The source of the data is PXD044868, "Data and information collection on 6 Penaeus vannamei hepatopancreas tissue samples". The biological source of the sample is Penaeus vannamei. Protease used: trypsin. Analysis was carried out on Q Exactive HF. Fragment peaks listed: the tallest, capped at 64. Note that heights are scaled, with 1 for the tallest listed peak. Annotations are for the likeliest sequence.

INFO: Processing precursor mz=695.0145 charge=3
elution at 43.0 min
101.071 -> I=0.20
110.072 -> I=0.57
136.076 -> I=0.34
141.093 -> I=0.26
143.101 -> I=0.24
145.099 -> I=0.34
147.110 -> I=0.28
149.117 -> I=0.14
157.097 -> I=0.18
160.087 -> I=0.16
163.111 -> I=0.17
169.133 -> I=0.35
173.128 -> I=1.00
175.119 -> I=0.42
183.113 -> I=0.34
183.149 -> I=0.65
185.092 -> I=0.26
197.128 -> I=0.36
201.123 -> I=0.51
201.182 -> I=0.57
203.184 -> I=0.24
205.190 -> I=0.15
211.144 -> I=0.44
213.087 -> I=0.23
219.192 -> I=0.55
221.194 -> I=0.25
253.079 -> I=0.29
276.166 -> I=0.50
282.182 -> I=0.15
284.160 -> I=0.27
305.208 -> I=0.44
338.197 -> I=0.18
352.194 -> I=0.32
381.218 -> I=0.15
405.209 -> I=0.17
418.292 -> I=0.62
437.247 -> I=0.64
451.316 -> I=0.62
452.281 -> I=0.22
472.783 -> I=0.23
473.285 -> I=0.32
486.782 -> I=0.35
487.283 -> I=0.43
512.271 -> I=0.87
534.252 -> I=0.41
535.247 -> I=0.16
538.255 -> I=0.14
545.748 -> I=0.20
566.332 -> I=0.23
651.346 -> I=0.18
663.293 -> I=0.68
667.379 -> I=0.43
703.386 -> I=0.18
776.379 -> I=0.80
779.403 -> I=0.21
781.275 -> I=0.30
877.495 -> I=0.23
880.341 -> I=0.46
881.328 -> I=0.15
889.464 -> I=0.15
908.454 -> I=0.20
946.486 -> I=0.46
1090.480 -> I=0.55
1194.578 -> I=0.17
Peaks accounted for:
* 175.119 = y(1)
* 276.166 = y(2)
* 405.209 = y(3)
* 534.252 = y(4)
* 663.293 = y(5)
* 776.379 = y(6)
* 889.464 = y(7)
* 946.486 = y(8)
* 201.123 = b(2)
* 651.346 = b(6)
* 779.403 = b(7)
* 908.454 = b(8)
* 1194.578 = b(11)
* 183.113 = b(2)-H2O
* 173.128 = a(2)
* 101.071 = immonium Q
* 110.072 = immonium H
Best match: SLEAHLQETQGLLEEETR (confidence 99%)
Monoisotopic mass: 2082.0229 Da
Share of listed intensity explained: 31%
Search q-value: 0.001
Protein match: Putative myosin heavy chain, non-muscle-like (C7M84_023302, A0A3R7MQU7)
Species: Penaeus vannamei
Residues whose order the peaks leave open: S1-L2, E3-L6, T9-Q10